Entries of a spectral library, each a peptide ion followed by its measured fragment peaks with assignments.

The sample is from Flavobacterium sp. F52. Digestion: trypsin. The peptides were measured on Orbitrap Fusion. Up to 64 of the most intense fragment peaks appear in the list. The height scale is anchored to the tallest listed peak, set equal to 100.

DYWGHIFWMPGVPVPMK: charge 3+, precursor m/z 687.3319
• 251.091 → 2.2
• 251.107 → 4.7 <a2>
• 254.152 → 2.0
• 286.164 → 1.7 <y5++>
• 335.704 → 1.9 <y6++>
• 375.205 → 13.6 <y3>
• 388.152 → 4.9
• 412.737 → 40.8 <y8++>
• 447.715 → 1.8
• 450.272 → 2.5 <internal PGVPV>
• 451.275 → 4.0
• 478.259 → 7.1 <y9++>
• 480.241 → 1.7
• 494.717 → 1.8
• 522.234 → 2.8
• 524.265 → 3.3
• 539.248 → 8.2
• 539.750 → 9.3
• 548.323 → 1.8
• 553.244 → 15.6 <b8++>
• 560.247 → 1.7
• 571.326 → 45.3 <y5>
• 572.251 → 3.1
• 573.260 → 5.4
• 580.770 → 3.8
• 581.311 → 2.5
• 604.763 → 3.6
• 618.764 → 9.0 <b9++>
• 626.270 → 8.3
• 629.249 → 1.8
• 645.263 → 1.7
• 659.246 → 4.2 <b5>
• 667.825 → 1.7
• 668.294 → 2.9
• 670.393 → 2.6 <y6>
• 673.365 → 1.8
• 678.363 → 1.7
• 681.345 → 3.1
• 681.682 → 4.7
• 681.827 → 1.8
• 695.806 → 1.8 <b11++>
• 696.291 → 2.9
• 727.413 → 11.4 <y7>
• 754.306 → 2.3
• 764.313 → 2.1
• 772.336 → 5.4 <b6>
• 773.349 → 3.7
• 781.440 → 5.0
• 781.938 → 7.1
• 789.446 → 2.2
• 824.466 → 100.0 <y8>
• 827.398 → 2.9
• 891.455 → 3.1 <y15++>
• 891.944 → 6.2
• 895.493 → 2.8
• 919.405 → 9.8 <b7>
• 924.934 → 1.8
• 931.402 → 2.0
• 938.908 → 2.6
• 958.425 → 2.0
• 1105.490 → 24.2 <b8>
• 1107.524 → 5.0
• 1107.553 → 3.6
• 1236.530 → 5.5 <b9>
ID confidence: 99%

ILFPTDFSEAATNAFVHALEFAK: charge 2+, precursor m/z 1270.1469
• 218.166 → 4.5
• 227.177 → 9.4 <b2>
• 270.110 → 4.9
• 318.186 → 4.4
• 365.216 → 12.9 <y3>
• 367.135 → 4.4
• 375.249 → 5.4
• 390.208 → 4.0
• 433.205 → 6.9
• 462.208 → 4.6
• 494.260 → 23.7 <y4>
• 496.273 → 5.0
• 532.280 → 4.9
• 548.227 → 4.8
• 549.284 → 3.9
• 556.281 → 5.3
• 574.281 → 9.1
• 607.339 → 8.8 <y5>
• 618.266 → 6.8
• 643.293 → 6.6
• 645.319 → 4.2
• 658.290 → 4.8
• 678.380 → 24.5 <y6>
• 687.370 → 20.9 <b6>
• 730.312 → 5.1
• 739.394 → 6.2
• 749.321 → 4.4
• 751.897 → 5.1
• 780.859 → 9.4
• 809.394 → 4.6
• 815.438 → 17.0 <y7>
• 824.342 → 5.5
• 834.440 → 19.3 <b7>
• 853.419 → 6.5 <y16++>
• 857.437 → 5.9
• 882.386 → 5.5
• 893.474 → 4.5 <a8>
• 895.380 → 3.9
• 914.506 → 23.6 <y8>
• 921.469 → 5.3 <b8>
• 968.449 → 7.4
• 974.950 → 9.9
• 984.475 → 6.1 <y18++>
• 984.980 → 9.8 <y18++ isotope>
• 1010.982 → 6.4
• 1019.969 → 5.3
• 1031.481 → 7.5
• 1034.996 → 4.4 <y19++>
• 1061.572 → 12.6 <y9>
• 1074.504 → 6.2 <y20-H2O++>
• 1075.020 → 13.0 <y20-NH3++>
• 1083.528 → 100.0 <y20++>
• 1121.551 → 7.3 <b10>
• 1133.623 → 6.0
• 1149.541 → 6.9
• 1155.108 → 4.6
• 1157.061 → 61.9 <y21++>
• 1193.571 → 4.6
• 1197.097 → 6.1 <b22++>
• 1211.325 → 5.8
• 1213.599 → 6.1 <y22++>
• 1261.135 → 15.6 <p-H2O++>
• 1271.952 → 4.5
• 1347.706 → 7.3 <y12>
ID confidence: 99%

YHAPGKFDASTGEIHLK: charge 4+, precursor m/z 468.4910
• 251.150 → 17.0 <internal IH>
• 260.197 → 10.3 <y2>
• 266.150 → 10.4
• 273.136 → 44.8 <a2>
• 284.104 → 32.5
• 301.131 → 100.0 <b2>
• 348.181 → 12.5
• 372.165 → 60.5 <b3>
• 377.194 → 13.5
• 380.197 → 15.9
• 397.256 → 56.6 <y3>
• 401.205 → 10.9 <b7++>
• 409.219 → 21.2
• 416.224 → 14.6
• 416.722 → 22.2
• 423.216 → 13.0
• 436.217 → 17.4
• 448.214 → 11.5
• 448.218 → 16.2 <internal GKFD>
• 458.719 → 19.2 <b8++>
• 460.218 → 22.6
• 460.238 → 19.4
• 461.289 → 15.7
• 473.236 → 10.3
• 490.247 → 19.3
• 494.234 → 27.4 <b9++>
• 500.933 → 15.0
• 510.335 → 16.2 <y4>
• 519.266 → 16.1
• 522.299 → 13.6
• 525.759 → 10.8
• 526.242 → 12.6 <b5>
• 529.286 → 12.5
• 538.260 → 16.4
• 545.266 → 13.1
• 545.272 → 18.0 <internal PGKFD>
• 550.300 → 20.1
• 562.263 → 11.6
• 570.755 → 10.8
• 576.310 → 16.2
• 580.284 → 15.4
• 598.313 → 11.1
• 599.266 → 15.1
• 603.325 → 21.1
• 607.285 → 12.5
• 616.308 → 21.1 <internal PGKFDA>
• 639.379 → 18.8 <y5>
• 651.339 → 11.9
• 654.344 → 11.1 <b6>
• 662.327 → 11.6
• 674.355 → 10.5
• 678.388 → 12.1 <y6-H2O>
• 679.389 → 12.2 <y6-NH3>
• 687.341 → 14.9
• 696.343 → 10.5
• 696.401 → 97.1 <y6>
• 703.336 → 13.5
• 750.390 → 11.6 <y14++>
• 764.401 → 15.1
• 774.413 → 10.5
• 797.445 → 52.6 <y7>
• 819.398 → 12.6
• 884.481 → 15.4 <y8>
• 934.472 → 13.4
ID confidence: 99%